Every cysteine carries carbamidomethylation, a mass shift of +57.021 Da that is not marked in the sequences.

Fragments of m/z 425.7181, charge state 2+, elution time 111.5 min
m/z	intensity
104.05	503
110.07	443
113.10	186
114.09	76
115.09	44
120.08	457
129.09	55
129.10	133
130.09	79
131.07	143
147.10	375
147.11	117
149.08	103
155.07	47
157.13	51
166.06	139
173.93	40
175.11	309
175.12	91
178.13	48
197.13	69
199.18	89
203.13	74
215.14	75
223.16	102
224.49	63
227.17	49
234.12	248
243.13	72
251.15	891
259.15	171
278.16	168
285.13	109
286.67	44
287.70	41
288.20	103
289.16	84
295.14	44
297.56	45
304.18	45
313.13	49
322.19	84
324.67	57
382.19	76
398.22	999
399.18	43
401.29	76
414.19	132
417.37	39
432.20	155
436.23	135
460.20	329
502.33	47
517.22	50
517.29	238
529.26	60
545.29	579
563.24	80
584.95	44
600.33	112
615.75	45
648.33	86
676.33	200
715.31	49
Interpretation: LHFFMVG (80%)
Observed mass: 849.422 Da
Assigned peaks: immonium M at 104.05; immonium H at 110.07; immonium F at 120.08; y2 at 175.11; a2 at 223.16; b2 at 251.15; internal-HF at 285.13; internal-FF at 295.14; b3 at 398.22; internal-HFF at 432.20; a4 at 517.29; b4 at 545.29; internal-HFFM at 563.24; a5 at 648.33; b5 at 676.33

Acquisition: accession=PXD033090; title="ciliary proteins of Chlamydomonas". Sampled organism(s): Chlamydomonas reinhardtii. Recorded for this sample: strain: 21gr (CC-1690, mt+); genotype: wild type; material: cilia. Proteins were proteolysed with trypsin. Fragmentation by HCD; spectra measured on Q Exactive HF.